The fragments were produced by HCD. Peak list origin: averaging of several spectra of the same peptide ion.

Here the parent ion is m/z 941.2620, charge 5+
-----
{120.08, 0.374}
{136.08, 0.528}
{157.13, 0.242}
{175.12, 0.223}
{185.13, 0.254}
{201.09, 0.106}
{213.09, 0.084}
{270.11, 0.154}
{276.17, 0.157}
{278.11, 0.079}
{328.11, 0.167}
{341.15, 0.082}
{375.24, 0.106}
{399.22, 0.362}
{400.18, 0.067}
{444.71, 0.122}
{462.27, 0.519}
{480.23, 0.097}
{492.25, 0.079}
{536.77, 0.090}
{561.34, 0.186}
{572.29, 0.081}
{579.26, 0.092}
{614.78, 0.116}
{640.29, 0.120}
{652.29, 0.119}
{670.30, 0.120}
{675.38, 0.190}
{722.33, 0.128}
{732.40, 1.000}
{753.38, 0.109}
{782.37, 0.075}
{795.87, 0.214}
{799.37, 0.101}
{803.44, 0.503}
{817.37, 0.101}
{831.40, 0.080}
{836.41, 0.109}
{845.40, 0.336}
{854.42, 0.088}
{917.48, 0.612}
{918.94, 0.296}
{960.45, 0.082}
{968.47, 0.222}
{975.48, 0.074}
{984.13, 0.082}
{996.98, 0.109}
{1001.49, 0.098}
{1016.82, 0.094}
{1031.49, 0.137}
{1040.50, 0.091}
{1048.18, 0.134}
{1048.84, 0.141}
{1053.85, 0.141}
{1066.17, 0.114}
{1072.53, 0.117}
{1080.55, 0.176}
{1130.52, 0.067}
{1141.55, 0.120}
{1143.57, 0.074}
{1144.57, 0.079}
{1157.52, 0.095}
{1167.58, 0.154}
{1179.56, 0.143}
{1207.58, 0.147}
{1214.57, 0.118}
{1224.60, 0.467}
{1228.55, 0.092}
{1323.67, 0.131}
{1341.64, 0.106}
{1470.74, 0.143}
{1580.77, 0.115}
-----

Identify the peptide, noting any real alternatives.
IAPDDGALTFAAESALPGSPTHISTDHQGQFVFVGSYNAGNVSVTR - 99%

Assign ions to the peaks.
175.12,y1
276.17,y2
375.24,y3
462.27,y4
561.34,y5
675.38,y6
732.40,y7
803.44,y8
917.48,y9
1080.55,y10
1167.58,y11
1224.60,y12
1323.67,y13
1470.74,y14
1141.55,y21^2
1053.85,y30^3
185.13,b2
640.29,b7
753.38,b8
854.42,b9
1001.49,b10
1072.53,b11
1143.57,b12
1207.58,y12-NH3
836.41,b9-H2O
1341.64,b14-H2O
157.13,a2
201.09,internal AE
213.09,internal PD
278.11,internal YN
328.11,internal PDD
120.08,imm F
136.08,imm Y
1144.57,b12 M+1

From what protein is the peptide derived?
6-phosphogluconolactonase (pgl, P52697), residues 65 to 110.

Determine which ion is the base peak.
Ion: y7. m/z: 732.40. Corresponds to the last 7 residues (GNVSVTR), charge 1+.

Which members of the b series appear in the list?
b2, b7, b8, b9, b10, b11 and b12.

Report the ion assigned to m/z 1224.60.
At m/z 1224.60 the ion is y12, which denotes the last 12 residues (GSYNAGNVSVTR), charge 1+.